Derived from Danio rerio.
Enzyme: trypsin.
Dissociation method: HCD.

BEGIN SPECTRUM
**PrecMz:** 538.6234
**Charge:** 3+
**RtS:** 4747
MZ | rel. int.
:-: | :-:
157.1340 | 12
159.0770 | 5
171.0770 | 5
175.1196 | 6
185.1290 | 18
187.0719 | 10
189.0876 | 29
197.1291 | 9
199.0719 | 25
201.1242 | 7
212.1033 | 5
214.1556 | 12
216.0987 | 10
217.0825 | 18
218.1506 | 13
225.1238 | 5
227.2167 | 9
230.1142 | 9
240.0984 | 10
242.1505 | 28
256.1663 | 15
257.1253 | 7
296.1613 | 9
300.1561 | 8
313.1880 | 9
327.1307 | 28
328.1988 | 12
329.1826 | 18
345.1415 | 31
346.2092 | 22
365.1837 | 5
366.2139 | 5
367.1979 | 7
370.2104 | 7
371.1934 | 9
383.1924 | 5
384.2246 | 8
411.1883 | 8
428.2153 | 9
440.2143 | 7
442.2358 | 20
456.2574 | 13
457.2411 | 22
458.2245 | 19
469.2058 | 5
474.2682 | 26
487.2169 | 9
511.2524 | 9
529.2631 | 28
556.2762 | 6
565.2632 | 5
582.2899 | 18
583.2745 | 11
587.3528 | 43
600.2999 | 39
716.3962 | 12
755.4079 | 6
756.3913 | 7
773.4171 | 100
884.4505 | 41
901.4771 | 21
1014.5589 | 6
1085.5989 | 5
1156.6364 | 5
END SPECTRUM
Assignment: DTQIAALQGELQQAK
P(correct): 99%
Mods: none; Chemical formula: C68H116N20O25; Calculated monoisotopic mass: 1612.8420 Da; Precursor mass error: +3.9 ppm; Intensity explained: 87%; Bond coverage: 12 of 14; Protein: Ribosome-binding protein 1a (rrbp1a, B8A4D7); Residues: 879-893; Observed mass: 1612.848 Da; Order taken from the database: D1-T2, A14-K15
Fragment matches: 157.1340 = int. IA-CO, 159.0770 = int. GE-CO, 185.1290 = int. IA, 187.0719 = int. GE, 189.0876 = a2, 199.0719 = b2-H2O, 201.1242 = y2-NH3, 212.1033 = int. TQ-H2O, 214.1556 = int. QI-CO, 217.0825 = b2, 218.1506 = y2, 230.1142 = int. TQ, 242.1505 = int. QI, 256.1663 = int. IAA, 257.1253 = int. QQ, 300.1561 = int. GEL, 313.1880 = int. QIA, 327.1307 = b3-H2O, 328.1988 = y3-H2O, 329.1826 = y3-NH3, 345.1415 = b3, 346.2092 = y3, 370.2104 = int. LQQ, 371.1934 = int. ELQ, 384.2246 = int. QIAA, 428.2153 = int. LQGE, 440.2143 = b4-H2O, 442.2358 = y8-H2O^2+, 456.2574 = y4-H2O, 457.2411 = y4-NH3, 458.2245 = b4, 474.2682 = y4, 511.2524 = b5-H2O, 529.2631 = b5, 582.2899 = b6-H2O, 583.2745 = b6-NH3, 587.3528 = y5, 600.2999 = b6, 716.3962 = y6, 755.4079 = y7-H2O, 756.3913 = y7-NH3, 773.4171 = y7, 884.4505 = y8-NH3, 901.4771 = y8, 1014.5589 = y9, 1085.5989 = y10, 1156.6364 = y11